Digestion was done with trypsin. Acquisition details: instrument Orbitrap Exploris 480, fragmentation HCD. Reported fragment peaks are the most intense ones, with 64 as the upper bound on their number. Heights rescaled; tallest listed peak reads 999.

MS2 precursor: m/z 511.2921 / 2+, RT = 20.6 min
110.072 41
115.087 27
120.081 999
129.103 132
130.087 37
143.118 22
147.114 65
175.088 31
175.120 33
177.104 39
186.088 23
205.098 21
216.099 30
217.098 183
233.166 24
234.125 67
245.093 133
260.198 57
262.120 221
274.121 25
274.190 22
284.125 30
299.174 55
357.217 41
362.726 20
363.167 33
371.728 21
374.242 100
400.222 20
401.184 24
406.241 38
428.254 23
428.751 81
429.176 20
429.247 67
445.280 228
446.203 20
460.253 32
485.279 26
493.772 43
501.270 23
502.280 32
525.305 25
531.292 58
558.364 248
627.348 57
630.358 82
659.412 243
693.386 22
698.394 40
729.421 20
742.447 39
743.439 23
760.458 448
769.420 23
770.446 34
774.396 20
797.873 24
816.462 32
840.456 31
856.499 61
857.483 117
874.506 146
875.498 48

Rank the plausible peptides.
FNTTLANLK
Est. probability: 99%

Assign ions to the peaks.
* 120.081 = imm(F)
* 760.458 = y7
* 558.364 = y5
* 659.412 = y6
* 445.280 = y4
* 262.120 = b2
* 874.506 = y8
* 245.093 = b2-17
* 129.103 = y1-18
* 857.483 = y8-17
* 374.242 = y3
* 428.751 = y8-18(2+)
* 429.247 = y8-17(2+)
* 234.125 = a2
* 147.114 = y1
* 856.499 = y8-18
* 260.198 = y2
* 299.174 = int(LAN)
* 357.217 = y3-17
* 742.447 = y7-18
* 130.087 = y1-17
* 363.167 = b3
* 502.280 = precursor-18(2+)
* 216.099 = int(NT)
* 428.254 = y4-17
* 743.439 = y7-17
* 186.088 = int(AN)
* 371.728 = y7-18(2+)
* 446.203 = b4-18
* 400.222 = int(TLAN)
Probable co-eluting peptide: GFSVVAGEVR, charge 2, m/z 510.78; its peaks: y1 175.120, b2 205.098, y2 274.190, y4 460.253, y5 531.292, y6 630.358, y8 816.462